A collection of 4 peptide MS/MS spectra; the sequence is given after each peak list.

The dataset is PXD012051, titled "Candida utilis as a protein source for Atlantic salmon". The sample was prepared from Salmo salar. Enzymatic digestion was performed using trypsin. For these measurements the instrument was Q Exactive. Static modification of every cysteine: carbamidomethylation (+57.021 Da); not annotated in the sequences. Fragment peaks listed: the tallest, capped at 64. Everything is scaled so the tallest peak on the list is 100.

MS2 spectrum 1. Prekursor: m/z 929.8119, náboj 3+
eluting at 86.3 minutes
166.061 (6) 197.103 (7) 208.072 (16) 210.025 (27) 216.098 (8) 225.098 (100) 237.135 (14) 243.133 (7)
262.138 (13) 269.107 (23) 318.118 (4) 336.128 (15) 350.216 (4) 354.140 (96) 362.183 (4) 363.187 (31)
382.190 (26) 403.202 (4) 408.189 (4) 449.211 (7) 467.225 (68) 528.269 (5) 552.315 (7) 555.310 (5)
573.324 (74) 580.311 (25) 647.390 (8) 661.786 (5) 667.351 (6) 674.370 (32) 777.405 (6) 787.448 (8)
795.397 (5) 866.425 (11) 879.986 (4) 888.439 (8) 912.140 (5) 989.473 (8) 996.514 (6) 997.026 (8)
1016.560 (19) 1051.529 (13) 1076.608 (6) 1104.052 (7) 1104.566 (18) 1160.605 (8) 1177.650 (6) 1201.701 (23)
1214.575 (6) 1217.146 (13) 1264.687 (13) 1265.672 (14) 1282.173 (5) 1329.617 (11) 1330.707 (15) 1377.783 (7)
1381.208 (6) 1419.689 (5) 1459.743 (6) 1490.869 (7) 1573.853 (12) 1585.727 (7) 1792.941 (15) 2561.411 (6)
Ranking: {"SHELISQAQGYLEEGKTQITPLTDK as its M+1 isotope": "very likely"}
Theoretical neutral mass: 2785.4134 Da
Order taken from the database: S1-H2, G15-K16, T17-Q18, P21-L22, D24-K25
Peak identities:
166.061 (6)(?) 197.103 (7)(a2) 208.072 (16)(?) 210.025 (27)(?) 216.098 (8)(int SQ) 225.098 (100)(b2) 237.135 (14)(?) 243.133 (7)(int EL)
262.138 (13)(y2) 269.107 (23)(?) 318.118 (4)(?) 336.128 (15)(b3-H2O) 350.216 (4)(?) 354.140 (96)(b3) 362.183 (4)(?) 363.187 (31)(y3)
382.190 (26)(?) 403.202 (4)(?) 408.189 (4)(?) 449.211 (7)(b4-H2O) 467.225 (68)(b4) 528.269 (5)(?) 552.315 (7)(a5) 555.310 (5)(y5-H2O)
573.324 (74)(y5) 580.311 (25)(b5) 647.390 (8)(?) 661.786 (5)(?) 667.351 (6)(b6) 674.370 (32)(y6) 777.405 (6)(?) 787.448 (8)(y7)
795.397 (5)(b7) 866.425 (11)(b8) 879.986 (4)(?) 888.439 (8)(y16-NH3++) 912.140 (5)(?) 989.473 (8)(?) 996.514 (6)(y18++) 997.026 (8)(?)
1016.560 (19)(y9) 1051.529 (13)(b10) 1076.608 (6)(?) 1104.052 (7)(y20++) 1104.566 (18)(?) 1160.605 (8)(y21++) 1177.650 (6)(?) 1201.701 (23)(y11)
1214.575 (6)(b11) 1217.146 (13)(y22++) 1264.687 (13)(?) 1265.672 (14)(?) 1282.173 (5)(?) 1329.617 (11)(?) 1330.707 (15)(y12) 1377.783 (7)(?)
1381.208 (6)(?) 1419.689 (5)(?) 1459.743 (6)(y13) 1490.869 (7)(?) 1573.853 (12)(?) 1585.727 (7)(b14) 1792.941 (15)(y16) 2561.411 (6)(?)

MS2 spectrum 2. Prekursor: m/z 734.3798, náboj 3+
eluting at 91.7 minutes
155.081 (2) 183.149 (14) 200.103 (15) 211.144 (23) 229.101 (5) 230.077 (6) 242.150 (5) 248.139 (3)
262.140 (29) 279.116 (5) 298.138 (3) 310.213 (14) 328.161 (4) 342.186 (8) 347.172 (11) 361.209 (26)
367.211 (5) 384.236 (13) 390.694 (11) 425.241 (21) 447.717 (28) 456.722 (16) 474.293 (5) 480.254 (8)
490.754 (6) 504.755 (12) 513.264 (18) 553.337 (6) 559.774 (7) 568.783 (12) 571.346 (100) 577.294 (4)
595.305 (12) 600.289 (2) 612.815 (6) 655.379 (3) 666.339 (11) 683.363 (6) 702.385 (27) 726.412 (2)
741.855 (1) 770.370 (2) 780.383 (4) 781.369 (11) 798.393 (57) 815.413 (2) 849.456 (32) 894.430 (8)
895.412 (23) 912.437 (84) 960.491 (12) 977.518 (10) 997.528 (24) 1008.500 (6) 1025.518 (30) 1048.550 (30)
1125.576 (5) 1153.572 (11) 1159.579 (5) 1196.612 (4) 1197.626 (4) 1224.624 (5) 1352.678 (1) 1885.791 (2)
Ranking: {"QVRPMADNLQAQFMPLVDK": "near certain"}
Theoretical neutral mass: 2200.1133 Da
Precursor mass error: +1.9 ppm
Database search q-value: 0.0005
Protein: Type-4 ice-structuring protein LS-12 (AFP4, B9EPP5)
Residues: 93-111
Order taken from the database: Q1-R3, P4-A6, D18-K19
Peak identities:
155.081 (2)(?) 183.149 (14)(int PL-CO) 200.103 (15)(int QA) 211.144 (23)(int PL) 229.101 (5)(int PM) 230.077 (6)(int DN) 242.150 (5)(int LQ) 248.139 (3)(?)
262.140 (29)(y2) 279.116 (5)(int FM) 298.138 (3)(?) 310.213 (14)(int PLV) 328.161 (4)(int QAQ) 342.186 (8)(b6++) 347.172 (11)(int AQF) 361.209 (26)(y3)
367.211 (5)(b3-NH3) 384.236 (13)(b3) 390.694 (11)(b7-H2O++) 425.241 (21)(int PLVD) 447.717 (28)(b8-H2O++) 456.722 (16)(b8++) 474.293 (5)(y4) 480.254 (8)(y8-H2O++)
490.754 (6)(?) 504.755 (12)(b9-NH3++) 513.264 (18)(b9++) 553.337 (6)(y5-H2O) 559.774 (7)(?) 568.783 (12)(b10-NH3++) 571.346 (100)(y5) 577.294 (4)(b10++)
595.305 (12)(b5-NH3) 600.289 (2)(?) 612.815 (6)(b11++) 655.379 (3)(?) 666.339 (11)(b6-NH3) 683.363 (6)(b6) 702.385 (27)(y6) 726.412 (2)(?)
741.855 (1)(b13-NH3++) 770.370 (2)(?) 780.383 (4)(b7-H2O) 781.369 (11)(b7-NH3) 798.393 (57)(b7) 815.413 (2)(?) 849.456 (32)(y7) 894.430 (8)(b8-H2O)
895.412 (23)(b8-NH3) 912.437 (84)(b8) 960.491 (12)(y8-NH3) 977.518 (10)(y8) 997.528 (24)(a9) 1008.500 (6)(b9-NH3) 1025.518 (30)(b9) 1048.550 (30)(y9)
1125.576 (5)(?) 1153.572 (11)(b10) 1159.579 (5)(y10-NH3) 1196.612 (4)(?) 1197.626 (4)(?) 1224.624 (5)(b11) 1352.678 (1)(b12) 1885.791 (2)(?)

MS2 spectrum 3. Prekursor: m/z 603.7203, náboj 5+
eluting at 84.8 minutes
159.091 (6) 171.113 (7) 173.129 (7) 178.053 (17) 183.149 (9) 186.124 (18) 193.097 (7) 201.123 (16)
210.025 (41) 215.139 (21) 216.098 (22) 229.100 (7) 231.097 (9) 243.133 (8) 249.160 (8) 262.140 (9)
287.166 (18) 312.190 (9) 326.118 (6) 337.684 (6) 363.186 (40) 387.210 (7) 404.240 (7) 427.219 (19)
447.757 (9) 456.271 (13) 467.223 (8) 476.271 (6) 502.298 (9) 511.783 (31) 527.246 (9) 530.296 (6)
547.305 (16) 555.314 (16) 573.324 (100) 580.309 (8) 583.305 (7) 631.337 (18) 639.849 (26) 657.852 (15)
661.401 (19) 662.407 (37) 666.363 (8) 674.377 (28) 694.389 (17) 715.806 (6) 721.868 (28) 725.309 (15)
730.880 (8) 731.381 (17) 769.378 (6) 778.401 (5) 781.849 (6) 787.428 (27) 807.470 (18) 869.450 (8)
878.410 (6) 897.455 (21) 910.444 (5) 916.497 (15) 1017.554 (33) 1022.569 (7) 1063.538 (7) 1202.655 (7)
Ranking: {"VKSHELISQAQGYLEEGKTEITPLTDK": "near certain"}
Theoretical neutral mass: 3013.5608 Da
Precursor mass error: +1.4 ppm
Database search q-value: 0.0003
Protein: Type-4 ice-structuring protein LS-12 (AFP4, B9EPP5)
Residues: 45-71
Order taken from the database: V1-L6, G17-K18, E20-I21, D26-K27
Peak identities:
159.091 (6)(?) 171.113 (7)(?) 173.129 (7)(int IS-CO) 178.053 (17)(?) 183.149 (9)(?) 186.124 (18)(int GK) 193.097 (7)(?) 201.123 (16)(int IS)
210.025 (41)(?) 215.139 (21)(int IT) 216.098 (22)(int SQ) 229.100 (7)(?) 231.097 (9)(int TE) 243.133 (8)(int EL) 249.160 (8)(?) 262.140 (9)(y2)
287.166 (18)(y5++) 312.190 (9)(int ITP) 326.118 (6)(?) 337.684 (6)(y6++) 363.186 (40)(y3) 387.210 (7)(?) 404.240 (7)(b7++) 427.219 (19)(int PLTD)
447.757 (9)(b8++) 456.271 (13)(?) 467.223 (8)(int SHEL) 476.271 (6)(y4) 502.298 (9)(?) 511.783 (31)(b9++) 527.246 (9)(?) 530.296 (6)(?)
547.305 (16)(b10++) 555.314 (16)(y5-H2O) 573.324 (100)(y5) 580.309 (8)(?) 583.305 (7)(?) 631.337 (18)(b12-NH3++) 639.849 (26)(b12++) 657.852 (15)(y12-NH3++)
661.401 (19)(?) 662.407 (37)(?) 666.363 (8)(y12++) 674.377 (28)(y6) 694.389 (17)(b6) 715.806 (6)(?) 721.868 (28)(y13-H2O++) 725.309 (15)(?)
730.880 (8)(y13++) 731.381 (17)(?) 769.378 (6)(?) 778.401 (5)(y14-H2O++) 781.849 (6)(?) 787.428 (27)(y14++) 807.470 (18)(b7) 869.450 (8)(?)
878.410 (6)(?) 897.455 (21)(y16++) 910.444 (5)(?) 916.497 (15)(y8) 1017.554 (33)(y9) 1022.569 (7)(b9) 1063.538 (7)(?) 1202.655 (7)(y11)

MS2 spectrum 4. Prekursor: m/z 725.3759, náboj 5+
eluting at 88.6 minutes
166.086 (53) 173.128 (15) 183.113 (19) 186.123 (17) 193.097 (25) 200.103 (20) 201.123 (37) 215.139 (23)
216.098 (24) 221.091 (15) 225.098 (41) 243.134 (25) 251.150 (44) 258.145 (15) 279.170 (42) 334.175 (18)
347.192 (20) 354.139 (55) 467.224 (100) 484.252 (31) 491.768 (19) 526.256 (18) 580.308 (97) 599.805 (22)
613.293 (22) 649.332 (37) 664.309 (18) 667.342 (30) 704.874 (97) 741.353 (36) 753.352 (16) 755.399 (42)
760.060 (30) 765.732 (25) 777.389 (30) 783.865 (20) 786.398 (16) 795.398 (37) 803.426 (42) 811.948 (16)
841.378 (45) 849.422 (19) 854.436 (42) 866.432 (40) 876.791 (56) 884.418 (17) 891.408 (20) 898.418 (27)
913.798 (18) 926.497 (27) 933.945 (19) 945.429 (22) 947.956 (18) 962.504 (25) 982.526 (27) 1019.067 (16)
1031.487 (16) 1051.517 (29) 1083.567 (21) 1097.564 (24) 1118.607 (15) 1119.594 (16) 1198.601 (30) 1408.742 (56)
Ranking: {"SHELISQAQGYLEEGKTQITPLTDKIQEHAEK as its M+1 isotope": "very likely"}
Theoretical neutral mass: 3620.8322 Da
Order taken from the database: S1-H2, E14-K16, T17-Q18, P21-L22, A30-K32
Peak identities:
166.086 (53)(?) 173.128 (15)(int IS-CO) 183.113 (19)(int IS-H2O) 186.123 (17)(int GK) 193.097 (25)(int GY-CO) 200.103 (20)(int QA) 201.123 (37)(int IS) 215.139 (23)(int IT)
216.098 (24)(int SQ) 221.091 (15)(int GY) 225.098 (41)(b2) 243.134 (25)(int EL) 251.150 (44)(?) 258.145 (15)(y2-H2O) 279.170 (42)(?) 334.175 (18)(b6++)
347.192 (20)(y3) 354.139 (55)(b3) 467.224 (100)(b4) 484.252 (31)(y4) 491.768 (19)(y8++) 526.256 (18)(b10++) 580.308 (97)(b5) 599.805 (22)(y10++)
613.293 (22)(y5) 649.332 (37)(b6-H2O) 664.309 (18)(?) 667.342 (30)(b6) 704.874 (97)(y12++) 741.353 (36)(y6) 753.352 (16)(?) 755.399 (42)(y13++)
760.060 (30)(?) 765.732 (25)(y20+++) 777.389 (30)(b7-H2O) 783.865 (20)(?) 786.398 (16)(?) 795.398 (37)(b7) 803.426 (42)(y21+++) 811.948 (16)(y14++)
841.378 (45)(?) 849.422 (19)(?) 854.436 (42)(y7) 866.432 (40)(b8) 876.791 (56)(y23+++) 884.418 (17)(?) 891.408 (20)(?) 898.418 (27)(?)
913.798 (18)(?) 926.497 (27)(y16++) 933.945 (19)(?) 945.429 (22)(?) 947.956 (18)(?) 962.504 (25)(?) 982.526 (27)(y8) 1019.067 (16)(?)
1031.487 (16)(?) 1051.517 (29)(b10) 1083.567 (21)(y19++) 1097.564 (24)(y9) 1118.607 (15)(?) 1119.594 (16)(?) 1198.601 (30)(y10) 1408.742 (56)(y12)